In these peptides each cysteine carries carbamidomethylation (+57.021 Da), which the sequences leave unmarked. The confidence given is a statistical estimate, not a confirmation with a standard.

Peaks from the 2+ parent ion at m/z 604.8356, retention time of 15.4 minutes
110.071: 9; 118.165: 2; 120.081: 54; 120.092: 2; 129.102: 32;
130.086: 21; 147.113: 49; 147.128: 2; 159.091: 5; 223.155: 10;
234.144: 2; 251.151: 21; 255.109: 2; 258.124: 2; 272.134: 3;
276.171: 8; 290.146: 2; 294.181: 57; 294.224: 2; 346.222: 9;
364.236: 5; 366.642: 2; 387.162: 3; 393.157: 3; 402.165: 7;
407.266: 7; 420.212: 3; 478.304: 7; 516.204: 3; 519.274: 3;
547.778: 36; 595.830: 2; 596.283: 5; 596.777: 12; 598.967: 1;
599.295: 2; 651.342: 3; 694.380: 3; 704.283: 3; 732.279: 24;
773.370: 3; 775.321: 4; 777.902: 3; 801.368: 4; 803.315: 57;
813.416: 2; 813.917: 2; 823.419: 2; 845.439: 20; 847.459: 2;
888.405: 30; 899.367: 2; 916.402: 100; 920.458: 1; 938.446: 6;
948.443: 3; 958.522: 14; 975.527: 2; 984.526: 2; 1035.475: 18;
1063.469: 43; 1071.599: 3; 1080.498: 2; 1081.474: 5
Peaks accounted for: 147.113 y1+; 234.144 y2+; 420.212 y4+; 519.274 y5+; 845.439 y9+; 958.522 y10+; 1071.599 y11+; 251.151 b2+; 364.236 b3+; 975.527 b10+; 129.102 y1-H2O+; 130.086 y1-NH3+; 346.222 b3-H2O+; 223.155 a2+; 595.830 precursor-H2O++; 110.071 imm. H
Candidates, best first:
1. HLLPSAAVGESK, probability 99%
Modified residues: none
Chemical formula: C53H89N15O17
Calculated mass: 1207.6561 Da
Error: +0.5 ppm
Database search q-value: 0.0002
Observed mass: 1207.657 Da
Residues whose order the peaks leave open: P4-A7, G9-E10
Probable second peptide in the scan: DRDESEALFK (2+, m/z 605.29): 272.134 b2+; 294.181 y2+; 387.162 b3+; 407.266 y3+; 478.304 y4+; 516.204 b4+; 694.380 y6+; 732.279 b6+; 803.315 b7+; 823.419 y7+; 916.402 b8+; 938.446 y8+; 1063.469 b9+

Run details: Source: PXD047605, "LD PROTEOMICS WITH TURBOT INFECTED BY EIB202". The material is from Scophthalmus maximus. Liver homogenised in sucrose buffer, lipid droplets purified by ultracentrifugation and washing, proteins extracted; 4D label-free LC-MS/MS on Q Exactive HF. Recorded for this sample: material: liver lipid droplets; time: 48 hours post-injection; treatment: PBS injection (control). Peptides were produced with trypsin as the protease. Fragmentation was carried out by HCD, with Q Exactive HF as the instrument.